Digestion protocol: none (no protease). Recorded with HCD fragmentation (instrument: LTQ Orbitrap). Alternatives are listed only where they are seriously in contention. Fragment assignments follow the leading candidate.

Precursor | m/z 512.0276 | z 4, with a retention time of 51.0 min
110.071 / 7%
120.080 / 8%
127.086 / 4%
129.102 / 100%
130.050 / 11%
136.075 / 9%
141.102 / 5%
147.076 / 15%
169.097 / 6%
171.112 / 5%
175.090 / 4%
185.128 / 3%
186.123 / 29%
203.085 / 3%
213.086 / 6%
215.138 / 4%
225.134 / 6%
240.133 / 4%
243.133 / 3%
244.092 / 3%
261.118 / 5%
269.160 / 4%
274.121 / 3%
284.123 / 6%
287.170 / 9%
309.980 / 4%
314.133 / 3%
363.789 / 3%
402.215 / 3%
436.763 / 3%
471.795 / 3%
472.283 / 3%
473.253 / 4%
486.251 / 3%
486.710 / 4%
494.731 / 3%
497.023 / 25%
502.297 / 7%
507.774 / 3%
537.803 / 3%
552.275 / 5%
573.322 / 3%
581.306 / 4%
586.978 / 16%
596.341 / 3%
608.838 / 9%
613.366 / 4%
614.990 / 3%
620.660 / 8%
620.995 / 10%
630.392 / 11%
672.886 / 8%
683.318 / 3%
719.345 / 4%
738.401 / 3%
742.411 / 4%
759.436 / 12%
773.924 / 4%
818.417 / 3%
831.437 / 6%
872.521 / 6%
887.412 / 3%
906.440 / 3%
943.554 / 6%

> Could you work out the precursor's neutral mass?
2044.081 Da; that is (m/z − 1.00728) times 4.

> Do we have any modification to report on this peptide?
No modifications to list.

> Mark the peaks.
186.123 b2; 586.978 y16(3+); 147.076 y1; 759.436 y6; 130.050 y1-NH3; 630.392 y5; 620.995 y17(3+) isotope; 287.170 b3; 608.838 y11(2+); 620.660 y17(3+); 672.886 y12(2+); 502.297 y4; 872.521 y7; 284.123 int PDA; 831.437 y15(2+); 169.097 b2-NH3; 213.086 int PD; 943.554 y8; 552.275 b6-H2O; 261.118 y2; 613.366 y5-NH3; 742.411 y6-NH3; 269.160 b3-H2O; 773.924 y14(2+); 215.138 int LE-CO; 175.090 int AM-CO; 274.121 int AAM; 185.128 int AL; 486.251 b10(2+); 573.322 y10(2+); 507.774 p-NH3(4+); 314.133 int TPD; 683.318 b7-H2O; 402.215 int AMKA; 472.283 y8(2+); 243.133 int LE; 203.085 int AM; 436.763 y7(2+); 738.401 y13(2+); 244.092 y2-NH3; 537.803 y9(2+)

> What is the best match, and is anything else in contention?
GKTPDAMKAAMALEKKLNQ, very strong, 99%